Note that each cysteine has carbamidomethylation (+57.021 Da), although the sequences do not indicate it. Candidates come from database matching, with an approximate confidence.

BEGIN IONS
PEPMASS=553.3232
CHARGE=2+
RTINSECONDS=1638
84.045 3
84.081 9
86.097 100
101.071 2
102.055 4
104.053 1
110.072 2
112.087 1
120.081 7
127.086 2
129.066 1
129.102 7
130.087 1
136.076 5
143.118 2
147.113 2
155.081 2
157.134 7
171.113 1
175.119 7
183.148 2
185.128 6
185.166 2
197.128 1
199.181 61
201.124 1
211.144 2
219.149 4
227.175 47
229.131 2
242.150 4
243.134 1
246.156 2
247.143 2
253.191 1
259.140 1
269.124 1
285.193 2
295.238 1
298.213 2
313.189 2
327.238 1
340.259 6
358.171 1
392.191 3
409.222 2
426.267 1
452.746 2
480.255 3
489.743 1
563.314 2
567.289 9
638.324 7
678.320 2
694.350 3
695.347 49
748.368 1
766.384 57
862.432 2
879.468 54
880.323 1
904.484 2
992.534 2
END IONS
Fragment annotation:
- 175.119: y1
- 246.156: y2
- 409.222: y3
- 480.255: y4
- 567.289: y5
- 638.324: y6
- 695.347: y7
- 766.384: y8
- 879.468: y9
- 227.175: b2
- 340.259: b3
- 229.131: y2-NH3
- 392.191: y3-NH3
- 678.320: y7-NH3
- 748.368: y8-H2O
- 199.181: a2
- 101.071: internal AG-CO
- 129.066: internal AG
- 157.134: internal IA-CO
- 185.128: internal IA
- 242.150: internal IAG
- 298.213: internal IIA
- 313.189: internal IAGA
- 86.097: L/I immonium
- 112.087: R-NH3 immonium
- 136.076: Y immonium
First choice: LIIAGASAYAR
Match confidence: very high
Elemental formula: C50H84N14O14
Precursor mass error: +2.4 ppm
Explained intensity: 84%
Cleavages seen: 9 of 10
Protein: Serine hydroxymethyltransferase (glyA, B0MCR5)
Position in protein: 168-178
Species: Anaerostipes caccae

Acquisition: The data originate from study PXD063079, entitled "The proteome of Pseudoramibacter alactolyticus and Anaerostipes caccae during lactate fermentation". Organisms in this study: Anaerostipes caccae and Pseudoramibacter alactolyticus. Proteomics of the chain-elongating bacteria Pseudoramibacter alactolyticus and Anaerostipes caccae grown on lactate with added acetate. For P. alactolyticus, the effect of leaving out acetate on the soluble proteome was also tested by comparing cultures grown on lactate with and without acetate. Experimental condition: material: cells; time: mid-exponential phase. Protease: trypsin. Spectra were acquired by HCD fragmentation; the instrument was Q Exactive.